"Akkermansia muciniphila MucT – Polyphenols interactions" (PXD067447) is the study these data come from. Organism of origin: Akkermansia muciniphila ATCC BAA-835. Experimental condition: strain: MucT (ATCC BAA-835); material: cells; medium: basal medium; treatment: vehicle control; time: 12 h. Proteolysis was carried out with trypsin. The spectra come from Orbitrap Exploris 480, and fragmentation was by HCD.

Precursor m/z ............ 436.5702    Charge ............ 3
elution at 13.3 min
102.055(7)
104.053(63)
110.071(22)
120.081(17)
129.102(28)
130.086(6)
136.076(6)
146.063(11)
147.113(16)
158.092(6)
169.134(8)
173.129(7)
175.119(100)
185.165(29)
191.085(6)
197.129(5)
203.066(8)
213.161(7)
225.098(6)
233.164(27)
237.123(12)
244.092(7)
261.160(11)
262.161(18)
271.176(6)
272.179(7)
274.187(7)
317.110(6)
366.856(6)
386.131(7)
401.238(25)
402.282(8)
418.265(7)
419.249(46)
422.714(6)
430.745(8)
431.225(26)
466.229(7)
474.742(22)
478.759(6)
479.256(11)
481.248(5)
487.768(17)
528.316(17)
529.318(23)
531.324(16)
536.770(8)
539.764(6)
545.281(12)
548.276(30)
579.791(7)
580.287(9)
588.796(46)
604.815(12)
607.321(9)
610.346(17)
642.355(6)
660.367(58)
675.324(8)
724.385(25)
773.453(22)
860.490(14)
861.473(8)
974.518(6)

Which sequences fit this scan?
1. VLFSHNGLQHR (prob. 99%)

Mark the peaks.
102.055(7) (unknown)
104.053(63) (unknown)
110.071(22) (imm. H)
120.081(17) (imm. F)
129.102(28) (unknown)
130.086(6) (unknown)
136.076(6) (unknown)
146.063(11) (unknown)
147.113(16) (unknown)
158.092(6) (y(1)-NH3)
169.134(8) (unknown)
173.129(7) (unknown)
175.119(100) (y(1))
185.165(29) (a(2))
191.085(6) (unknown)
197.129(5) (unknown)
203.066(8) (unknown)
213.161(7) (b(2))
225.098(6) (unknown)
233.164(27) (unknown)
237.123(12) (unknown)
244.092(7) (unknown)
261.160(11) (unknown)
262.161(18) (unknown)
271.176(6) (unknown)
272.179(7) (unknown)
274.187(7) (unknown)
317.110(6) (unknown)
366.856(6) (unknown)
386.131(7) (unknown)
401.238(25) (unknown)
402.282(8) (unknown)
418.265(7) (unknown)
419.249(46) (unknown)
422.714(6) (y(7)-NH3^2)
430.745(8) (unknown)
431.225(26) (y(7)^2)
466.229(7) (y(8)-NH3^2)
474.742(22) (y(8)^2)
478.759(6) (unknown)
479.256(11) (unknown)
481.248(5) (unknown)
487.768(17) (unknown)
528.316(17) (unknown)
529.318(23) (unknown)
531.324(16) (unknown)
536.770(8) (unknown)
539.764(6) (y(9)-NH3^2)
545.281(12) (unknown)
548.276(30) (y(9)^2)
579.791(7) (unknown)
580.287(9) (unknown)
588.796(46) (unknown)
604.815(12) (y(10)^2)
607.321(9) (unknown)
610.346(17) (y(5))
642.355(6) (unknown)
660.367(58) (unknown)
675.324(8) (unknown)
724.385(25) (y(6))
773.453(22) (unknown)
860.490(14) (unknown)
861.473(8) (unknown)
974.518(6) (unknown)
Looks chimeric with: MSDNSIEEKVR/3 at m/z 436.55, with 274.187 y(2) | 402.282 y(3) | 531.324 y(4) | 660.367 y(5) | 773.453 y(6)